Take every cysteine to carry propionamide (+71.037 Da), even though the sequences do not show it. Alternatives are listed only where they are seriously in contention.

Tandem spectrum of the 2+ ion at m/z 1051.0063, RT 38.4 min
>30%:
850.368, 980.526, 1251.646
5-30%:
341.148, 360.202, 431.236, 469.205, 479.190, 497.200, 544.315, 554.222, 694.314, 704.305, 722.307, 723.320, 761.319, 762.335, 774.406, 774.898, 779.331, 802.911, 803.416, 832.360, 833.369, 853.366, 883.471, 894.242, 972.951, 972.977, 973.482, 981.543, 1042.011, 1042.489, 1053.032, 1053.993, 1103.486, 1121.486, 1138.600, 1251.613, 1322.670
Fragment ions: internal PGAD (341.148), y3 (360.202), y4 (431.236), y5 (544.315), y9 (883.471), y10 (980.526), parent-H2O++ (1042.011), parent-NH3++ (1042.489), b14-H2O (1103.486), b14 (1121.486), y12 (1138.600)
Best match: [Formyl]-GSPGADGPAGAPGTPGPQGIAGQR
Assignment confidence: 30%
Other possibilities: none close

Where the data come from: The analysed material came from Homo sapiens. Experimental condition: material: cerebral cortex; clinical group: Alzheimer disease; extract: sarkosyl-insoluble fraction. Peptides were produced with trypsin as the protease. Spectra were acquired on timsTOF Pro.